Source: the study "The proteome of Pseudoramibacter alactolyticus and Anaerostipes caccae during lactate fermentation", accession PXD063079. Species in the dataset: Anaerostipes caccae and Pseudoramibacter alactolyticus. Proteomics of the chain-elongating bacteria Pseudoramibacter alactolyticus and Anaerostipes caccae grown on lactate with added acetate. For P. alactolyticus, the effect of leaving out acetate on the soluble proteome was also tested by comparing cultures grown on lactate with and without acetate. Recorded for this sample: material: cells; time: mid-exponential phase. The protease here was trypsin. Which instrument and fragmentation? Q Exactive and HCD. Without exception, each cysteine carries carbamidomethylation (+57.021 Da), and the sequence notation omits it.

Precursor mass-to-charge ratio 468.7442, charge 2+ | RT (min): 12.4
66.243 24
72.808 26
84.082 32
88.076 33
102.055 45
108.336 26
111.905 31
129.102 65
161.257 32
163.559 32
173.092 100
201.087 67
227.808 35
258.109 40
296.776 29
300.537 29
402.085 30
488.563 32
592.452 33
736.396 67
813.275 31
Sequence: AEGEAFGKK
Match confidence: 90%
PTMs: none
Elemental formula: C41H65N11O14
Calculated mass: 935.4712 Da
Precursor error: +2.8 ppm
Intensity explained: 50%
Backbone bonds with an ion: 2 of 8
Protein: short-chain-enoyl-CoA hydratase (crt, B0M9N3)
Residues: 74-82
Organism: Anaerostipes caccae
Neutral mass: 935.474 Da
Order not fixed by the main ion series: A1-E2, E4-K9
Assigned peaks:
| m/z | ion |
|---|---|
| 84.082 | imm K-NH3 |
| 102.055 | imm E |
| 129.102 | y(1)-H2O |
| 173.092 | a(2) |
| 201.087 | b(2) |
| 258.109 | b(3) |
| 736.396 | y(7) |